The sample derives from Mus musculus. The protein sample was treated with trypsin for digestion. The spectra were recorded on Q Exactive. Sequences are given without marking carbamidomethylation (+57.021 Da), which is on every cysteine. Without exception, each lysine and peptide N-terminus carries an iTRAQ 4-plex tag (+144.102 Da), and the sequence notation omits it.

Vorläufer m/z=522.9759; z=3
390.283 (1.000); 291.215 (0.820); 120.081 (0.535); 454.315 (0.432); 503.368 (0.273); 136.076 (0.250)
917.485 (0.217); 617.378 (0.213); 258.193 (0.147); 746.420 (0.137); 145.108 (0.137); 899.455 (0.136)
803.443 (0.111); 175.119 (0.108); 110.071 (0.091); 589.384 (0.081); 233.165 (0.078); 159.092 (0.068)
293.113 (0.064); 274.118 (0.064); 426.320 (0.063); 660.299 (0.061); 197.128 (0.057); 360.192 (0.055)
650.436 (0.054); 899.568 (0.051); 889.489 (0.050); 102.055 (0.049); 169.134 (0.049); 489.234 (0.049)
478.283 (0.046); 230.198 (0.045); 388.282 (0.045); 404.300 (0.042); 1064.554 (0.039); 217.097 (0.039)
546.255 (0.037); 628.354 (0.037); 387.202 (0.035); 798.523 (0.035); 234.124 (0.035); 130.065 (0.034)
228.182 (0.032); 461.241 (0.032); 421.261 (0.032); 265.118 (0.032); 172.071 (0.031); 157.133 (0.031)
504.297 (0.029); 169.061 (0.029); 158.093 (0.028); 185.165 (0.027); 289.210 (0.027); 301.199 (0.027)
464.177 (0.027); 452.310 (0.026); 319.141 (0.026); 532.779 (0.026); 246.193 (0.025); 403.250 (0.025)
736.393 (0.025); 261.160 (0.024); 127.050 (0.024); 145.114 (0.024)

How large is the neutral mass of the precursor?
1565.906 Da. Working: subtract the proton mass 1.00728 from the m/z, then multiply by 3.

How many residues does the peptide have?
11 residues.

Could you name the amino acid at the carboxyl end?
That is lysine (K).

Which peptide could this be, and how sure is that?
LPVYEGNFIVK
Assignment confidence: confident, 99%

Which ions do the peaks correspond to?
E immonium (102.055), F immonium (120.081), Y immonium (136.076), whole tag (145.108), int. PV-CO (169.134), int. GN (172.071), int. PV (197.128), a1 (230.198), int. FI-CO (233.165), b1 (258.193), int. FI (261.160), int. YE-CO (265.118), y1 (291.215), int. YE (293.113), int. GNF (319.141), int. PVY (360.192), y2 (390.283), a3 (426.320), b3 (454.315), int. YEGN (464.177), int. PVYE (489.234), y3 (503.368), int. PVYEG (546.255), a4 (589.384), b4 (617.378), y4 (650.436), int. PVYEGN (660.299), b5 (746.420), b6 (803.443), a7 (889.489), b7 (917.485), b8 (1064.554)

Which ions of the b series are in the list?
b1, b3, b4, b5, b6, b7 and b8.